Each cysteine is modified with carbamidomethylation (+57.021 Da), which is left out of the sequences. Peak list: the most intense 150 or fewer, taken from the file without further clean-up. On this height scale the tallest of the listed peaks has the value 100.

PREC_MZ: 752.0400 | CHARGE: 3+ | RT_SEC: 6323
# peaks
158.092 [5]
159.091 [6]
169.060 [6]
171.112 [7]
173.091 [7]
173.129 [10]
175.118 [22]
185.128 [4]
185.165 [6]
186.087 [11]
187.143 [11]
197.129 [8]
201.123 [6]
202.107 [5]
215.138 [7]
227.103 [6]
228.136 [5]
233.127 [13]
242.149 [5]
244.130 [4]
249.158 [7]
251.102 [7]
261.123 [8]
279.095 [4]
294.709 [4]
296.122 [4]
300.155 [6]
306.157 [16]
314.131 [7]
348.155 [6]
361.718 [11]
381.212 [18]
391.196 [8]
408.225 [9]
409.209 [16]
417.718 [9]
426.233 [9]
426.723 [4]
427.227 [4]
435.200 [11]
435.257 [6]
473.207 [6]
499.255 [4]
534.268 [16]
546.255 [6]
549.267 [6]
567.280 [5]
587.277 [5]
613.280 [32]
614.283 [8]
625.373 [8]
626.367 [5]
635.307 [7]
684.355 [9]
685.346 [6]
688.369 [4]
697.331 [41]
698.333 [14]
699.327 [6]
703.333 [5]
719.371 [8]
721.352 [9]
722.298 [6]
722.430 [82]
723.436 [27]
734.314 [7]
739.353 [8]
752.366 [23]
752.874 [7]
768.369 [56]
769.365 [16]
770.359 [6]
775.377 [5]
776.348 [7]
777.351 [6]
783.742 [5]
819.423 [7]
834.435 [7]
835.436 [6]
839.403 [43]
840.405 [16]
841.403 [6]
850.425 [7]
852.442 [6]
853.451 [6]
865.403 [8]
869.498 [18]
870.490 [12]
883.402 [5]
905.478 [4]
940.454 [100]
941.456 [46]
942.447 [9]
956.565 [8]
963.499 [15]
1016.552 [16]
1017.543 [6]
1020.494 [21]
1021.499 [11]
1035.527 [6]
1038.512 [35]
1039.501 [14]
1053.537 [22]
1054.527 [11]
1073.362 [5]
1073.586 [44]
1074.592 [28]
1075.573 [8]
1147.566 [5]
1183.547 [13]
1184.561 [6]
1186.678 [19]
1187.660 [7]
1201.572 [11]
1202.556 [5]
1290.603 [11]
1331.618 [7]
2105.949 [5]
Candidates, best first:
1. QPTVPESLADYITAAYVEMR	99%
PTMs: none
Elemental formula: C100H156N24O33S
Calculated mass: 2253.0987 Da
Precursor mass error: -0.2 ppm
Peak labels: 158.092 y1-NH3, 173.091 internal TA, 173.129 internal TV-CO, 175.118 y1, 185.128 internal LA, 187.143 internal IT-CO, 197.129 internal VP, 201.123 internal TV, 215.138 internal IT, 227.103 internal PE, 244.130 internal TAA, 251.102 internal DY-CO, 279.095 internal DY, 296.122 internal PES-H2O, 300.155 internal LAD, 306.157 y2, 314.131 internal PES, 408.225 b4-H2O, 409.209 b4-NH3, 426.233 b4, 435.200 y3, 534.268 y4, 613.280 internal PESLAD, 614.283 internal PESLAD M+1, 635.307 b6-NH3, 697.331 y5, 698.333 y5 M+1, 721.352 b7-H2O, 739.353 b7, 768.369 y6, 834.435 b8-H2O, 835.436 b8-H2O M+1, 839.403 y7, 840.405 y7 M+1, 841.403 y7 M+2, 852.442 b8, 853.451 b8 M+1, 905.478 b9-H2O, 940.454 y8, 941.456 y8 M+1, 1020.494 b10-H2O, 1021.499 b10-H2O M+1, 1035.527 y9-H2O, 1038.512 b10, 1053.537 y9, 1054.527 y19-H2O++, 1183.547 b11-H2O, 1201.572 b11, 1331.618 y11

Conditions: The sample analysed here came from Mus musculus. Conditions of this sample: strain: C57BL/6; material: jejunum enterocytes. Proteins were digested with trypsin. Fragmentation by HCD.